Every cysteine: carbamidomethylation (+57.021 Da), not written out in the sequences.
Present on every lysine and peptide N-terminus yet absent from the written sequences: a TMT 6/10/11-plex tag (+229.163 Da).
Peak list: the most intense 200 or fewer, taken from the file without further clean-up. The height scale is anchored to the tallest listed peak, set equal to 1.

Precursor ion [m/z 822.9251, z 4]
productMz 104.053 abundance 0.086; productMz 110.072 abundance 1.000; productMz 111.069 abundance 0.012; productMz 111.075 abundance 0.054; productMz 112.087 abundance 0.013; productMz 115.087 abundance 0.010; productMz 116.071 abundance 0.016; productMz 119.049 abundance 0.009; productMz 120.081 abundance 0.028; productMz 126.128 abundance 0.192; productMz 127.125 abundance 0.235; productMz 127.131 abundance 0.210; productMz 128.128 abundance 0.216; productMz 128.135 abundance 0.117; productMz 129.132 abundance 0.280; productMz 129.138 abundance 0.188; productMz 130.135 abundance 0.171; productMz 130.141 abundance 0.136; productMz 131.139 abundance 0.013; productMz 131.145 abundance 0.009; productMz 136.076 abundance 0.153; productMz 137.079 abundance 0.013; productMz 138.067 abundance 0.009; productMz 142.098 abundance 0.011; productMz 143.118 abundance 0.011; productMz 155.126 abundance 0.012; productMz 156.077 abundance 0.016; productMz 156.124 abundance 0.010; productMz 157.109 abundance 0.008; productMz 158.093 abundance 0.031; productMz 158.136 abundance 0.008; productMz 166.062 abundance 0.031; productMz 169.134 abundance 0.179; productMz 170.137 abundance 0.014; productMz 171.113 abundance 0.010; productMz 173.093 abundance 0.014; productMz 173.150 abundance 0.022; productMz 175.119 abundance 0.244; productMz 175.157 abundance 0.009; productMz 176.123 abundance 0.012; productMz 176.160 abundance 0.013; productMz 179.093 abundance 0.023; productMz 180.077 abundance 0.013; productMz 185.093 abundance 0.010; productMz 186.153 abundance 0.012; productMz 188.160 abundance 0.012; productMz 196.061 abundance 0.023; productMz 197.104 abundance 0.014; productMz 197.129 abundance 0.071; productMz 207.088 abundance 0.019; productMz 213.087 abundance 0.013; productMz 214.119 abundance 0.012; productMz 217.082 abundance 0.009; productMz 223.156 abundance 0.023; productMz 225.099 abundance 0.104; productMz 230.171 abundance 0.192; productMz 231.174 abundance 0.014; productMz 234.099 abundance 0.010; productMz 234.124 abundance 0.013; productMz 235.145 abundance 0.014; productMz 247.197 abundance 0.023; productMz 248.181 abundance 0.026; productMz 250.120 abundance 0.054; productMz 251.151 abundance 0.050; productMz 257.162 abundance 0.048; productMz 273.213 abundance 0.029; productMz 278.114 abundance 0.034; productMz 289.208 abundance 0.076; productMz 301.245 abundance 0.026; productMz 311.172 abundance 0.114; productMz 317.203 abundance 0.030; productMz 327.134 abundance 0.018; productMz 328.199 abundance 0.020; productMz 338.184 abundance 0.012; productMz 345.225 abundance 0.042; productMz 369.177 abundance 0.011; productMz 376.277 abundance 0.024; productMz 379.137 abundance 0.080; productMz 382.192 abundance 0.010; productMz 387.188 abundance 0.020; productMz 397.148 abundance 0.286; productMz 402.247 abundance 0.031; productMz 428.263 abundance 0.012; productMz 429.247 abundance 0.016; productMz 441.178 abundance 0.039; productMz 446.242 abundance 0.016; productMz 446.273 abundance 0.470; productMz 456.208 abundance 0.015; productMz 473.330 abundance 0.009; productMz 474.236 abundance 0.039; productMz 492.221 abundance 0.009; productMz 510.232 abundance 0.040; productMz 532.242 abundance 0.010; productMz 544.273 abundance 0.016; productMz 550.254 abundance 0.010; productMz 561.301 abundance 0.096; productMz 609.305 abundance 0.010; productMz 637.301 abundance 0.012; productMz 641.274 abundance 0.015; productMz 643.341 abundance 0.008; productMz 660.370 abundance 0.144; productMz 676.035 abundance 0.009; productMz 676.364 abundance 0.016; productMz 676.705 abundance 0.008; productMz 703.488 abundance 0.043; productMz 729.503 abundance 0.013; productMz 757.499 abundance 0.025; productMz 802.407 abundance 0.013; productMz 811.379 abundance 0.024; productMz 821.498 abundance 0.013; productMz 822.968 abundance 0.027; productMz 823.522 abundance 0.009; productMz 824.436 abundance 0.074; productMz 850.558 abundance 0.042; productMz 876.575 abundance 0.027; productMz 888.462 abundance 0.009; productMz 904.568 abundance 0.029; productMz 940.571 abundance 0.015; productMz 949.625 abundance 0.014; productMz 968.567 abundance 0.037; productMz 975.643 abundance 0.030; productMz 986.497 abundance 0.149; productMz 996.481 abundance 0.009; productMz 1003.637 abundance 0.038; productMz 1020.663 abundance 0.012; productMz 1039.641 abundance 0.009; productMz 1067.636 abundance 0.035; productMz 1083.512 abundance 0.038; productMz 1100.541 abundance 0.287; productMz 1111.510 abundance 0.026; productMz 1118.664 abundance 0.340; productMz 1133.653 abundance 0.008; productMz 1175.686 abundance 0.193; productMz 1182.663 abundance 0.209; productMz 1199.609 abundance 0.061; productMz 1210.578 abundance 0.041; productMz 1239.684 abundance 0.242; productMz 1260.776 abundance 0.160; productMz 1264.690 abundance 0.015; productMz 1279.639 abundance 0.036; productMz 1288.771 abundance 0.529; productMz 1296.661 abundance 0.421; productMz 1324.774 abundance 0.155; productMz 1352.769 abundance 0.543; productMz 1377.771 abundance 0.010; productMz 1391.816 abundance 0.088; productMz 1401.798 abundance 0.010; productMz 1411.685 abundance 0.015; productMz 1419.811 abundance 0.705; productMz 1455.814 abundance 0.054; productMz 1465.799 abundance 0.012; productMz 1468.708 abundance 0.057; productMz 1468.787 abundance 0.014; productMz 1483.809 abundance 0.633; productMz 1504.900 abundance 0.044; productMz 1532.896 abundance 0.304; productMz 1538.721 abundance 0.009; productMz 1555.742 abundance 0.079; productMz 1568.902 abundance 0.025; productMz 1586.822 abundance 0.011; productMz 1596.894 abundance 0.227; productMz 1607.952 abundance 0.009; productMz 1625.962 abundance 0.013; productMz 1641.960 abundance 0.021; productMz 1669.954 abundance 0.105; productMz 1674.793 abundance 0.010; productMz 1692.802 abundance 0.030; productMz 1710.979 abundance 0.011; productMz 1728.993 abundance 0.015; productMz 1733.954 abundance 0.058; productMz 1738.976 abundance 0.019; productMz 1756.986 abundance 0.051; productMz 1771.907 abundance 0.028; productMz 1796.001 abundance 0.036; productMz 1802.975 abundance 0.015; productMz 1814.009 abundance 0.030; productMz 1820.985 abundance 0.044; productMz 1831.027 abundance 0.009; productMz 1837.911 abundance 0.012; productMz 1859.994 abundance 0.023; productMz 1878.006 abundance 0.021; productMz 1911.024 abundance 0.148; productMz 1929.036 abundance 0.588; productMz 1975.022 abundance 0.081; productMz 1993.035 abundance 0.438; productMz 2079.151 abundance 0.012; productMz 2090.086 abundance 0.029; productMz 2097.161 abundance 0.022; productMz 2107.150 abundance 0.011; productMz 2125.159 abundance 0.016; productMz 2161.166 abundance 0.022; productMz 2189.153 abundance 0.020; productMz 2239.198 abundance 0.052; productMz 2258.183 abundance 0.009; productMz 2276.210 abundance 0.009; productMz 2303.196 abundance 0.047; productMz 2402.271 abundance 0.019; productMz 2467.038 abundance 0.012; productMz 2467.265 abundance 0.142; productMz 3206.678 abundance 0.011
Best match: SM[+15.9949]KFVDGLMIHSGDPVNYYVDTAVR (secure)
Error: -0.4 ppm | Share of listed intensity explained: 87% | Bonds covered: 20 of 24 | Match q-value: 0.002 | Species: Homo sapiens | Order not fixed by the main ion series: M2-F4, A23-V24
Interpreted peaks:
104.053	imm. M
110.072	imm. H
111.075	imm. H iso1
112.087	imm. R-NH3
120.081	imm. F
126.128	reporter ion
127.125	reporter ion
127.131	reporter ion
128.128	reporter ion
128.135	reporter ion
129.132	reporter ion
129.138	reporter ion
130.135	reporter ion
130.141	reporter ion
131.139	reporter ion
131.145	reporter ion
136.076	imm. Y
137.079	imm. Y iso1
143.118	int GL-CO
157.109	y1-H2O+
158.093	y1-NH3+
169.134	int PV-CO
170.137	int PV-CO iso1
171.113	int GL
173.093	int TA
175.119	y1+
176.123	y1+ iso1
185.093	int DP-CO
197.104	int HS-CO
197.129	int PV
207.088	int HS-H2O
213.087	int DP
214.119	int VN
217.082	int DT
223.156	int IH-CO
225.099	int HS
230.171	cleaved tag
231.174	cleaved tag iso1
250.120	int NY-CO
251.151	int IH
257.162	y2-NH3+
278.114	int NY
289.208	a1+
311.172	int PVN
317.203	b1+
327.134	int YY
328.199	y3-NH3+
338.184	int IHS
345.225	y3+
369.177	int GDPV
382.192	int MIH
387.188	int VDTA
397.148	int HSGD
402.247	b3-H2O++
428.263	y4-H2O+
429.247	y4-NH3+
441.178	int NYY
446.273	y4+
474.236	int PVNY
544.273	y5-NH3+
561.301	y5+
637.301	int PVNYY
643.341	y6-NH3+
660.370	y6+
757.499	b3-CH4SO+
904.568	b4-CH4SO+
940.571	a4+
968.567	b4+
986.497	y8+
1003.637	b5-CH4SO+
1039.641	a5+
1067.636	b5+
1083.512	y9-NH3+
1100.541	y9+
1118.664	b6-CH4SO+
1175.686	b7-CH4SO+
1182.663	b6+
1199.609	y10+
1239.684	b7+
1279.639	y11-NH3+
1288.771	b8-CH4SO+
1296.661	y11+
1324.774	a8+
1352.769	b8+
1411.685	y12+
1419.811	b9-CH4SO+
1455.814	a9+
1465.799	b9-H2O+
1468.708	y13+
1483.809	b9+
1532.896	b10-CH4SO+
1538.721	y14-NH3+
1555.742	y14+
1568.902	a10+
1596.894	b10+
1669.954	b11-CH4SO+
1674.793	y15-H2O+
1692.802	y15+
1733.954	b11+
1756.986	b12-CH4SO+
1802.975	b12-H2O+
1814.009	b13-CH4SO+
1820.985	b12+
1859.994	b13-H2O+
1878.006	b13+
1929.036	b14-CH4SO+
1975.022	b14-H2O+
1993.035	b14+
2090.086	b15+
2125.159	b16-CH4SO+
2161.166	a16+
2189.153	b16+
2239.198	b17-CH4SO+
2303.196	b17+
2402.271	b18-CH4SO+

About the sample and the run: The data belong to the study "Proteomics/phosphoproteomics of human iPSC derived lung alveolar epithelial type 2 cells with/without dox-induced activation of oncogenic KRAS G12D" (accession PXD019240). Organism(s): Homo sapiens. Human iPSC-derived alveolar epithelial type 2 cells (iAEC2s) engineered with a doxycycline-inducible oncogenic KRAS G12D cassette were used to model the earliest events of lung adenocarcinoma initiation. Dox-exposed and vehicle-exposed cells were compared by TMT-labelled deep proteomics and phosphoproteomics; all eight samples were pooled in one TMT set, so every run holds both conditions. Experimental condition: strain: iPSC line with NKX2-1 GFP and SFTPC tdTomato reporters; material: iPSC-derived alveolar epithelial type 2 cells; genotype: doxycycline-inducible KRAS G12D in AAVS1; extract: whole proteome; tmt mix: doxycycline vs vehicle. Cleavage enzyme: trypsin. The instrument in this experiment was Q Exactive HF-X. Processing: isotope clusters collapsed and converted to charge 1; other peaks left as measured.